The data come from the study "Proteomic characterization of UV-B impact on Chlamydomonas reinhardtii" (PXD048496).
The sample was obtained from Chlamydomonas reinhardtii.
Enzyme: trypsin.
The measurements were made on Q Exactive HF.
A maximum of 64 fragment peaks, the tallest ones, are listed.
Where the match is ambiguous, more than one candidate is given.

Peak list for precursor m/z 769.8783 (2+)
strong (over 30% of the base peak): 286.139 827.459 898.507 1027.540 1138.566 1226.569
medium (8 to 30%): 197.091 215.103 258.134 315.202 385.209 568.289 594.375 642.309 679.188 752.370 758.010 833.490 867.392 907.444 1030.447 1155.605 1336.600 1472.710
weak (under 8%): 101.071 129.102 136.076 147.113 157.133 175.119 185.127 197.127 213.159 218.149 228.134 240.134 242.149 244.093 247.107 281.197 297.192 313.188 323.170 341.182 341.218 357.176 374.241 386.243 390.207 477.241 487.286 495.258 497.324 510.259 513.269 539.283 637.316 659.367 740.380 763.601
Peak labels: 147.113: y1 +K | 218.149: y2 +A | 510.259: y4 +YE | 867.392: y7 +NNE | 1030.447: y8 +Y | 1226.569: y10 +PV | 185.127: b2 +AI | 313.188: b3 +Q | 129.102: y1-H2O | 1336.600: y11-H2O | 157.133: a2 | 101.071: imm Q | 136.076: imm Y
Likeliest peptide: AIQPVYNNEYEAK
Match confidence: almost certain
Molecular formula: C69H103N17O23
Mass error: +0.5 ppm
Explained intensity: 24%
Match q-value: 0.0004
Organism: Chlamydomonas reinhardtii
Measured neutral mass: 1537.742 Da
Residues whose order the peaks leave open: A1-I2, P4-V5, N7-E9, Y10-E11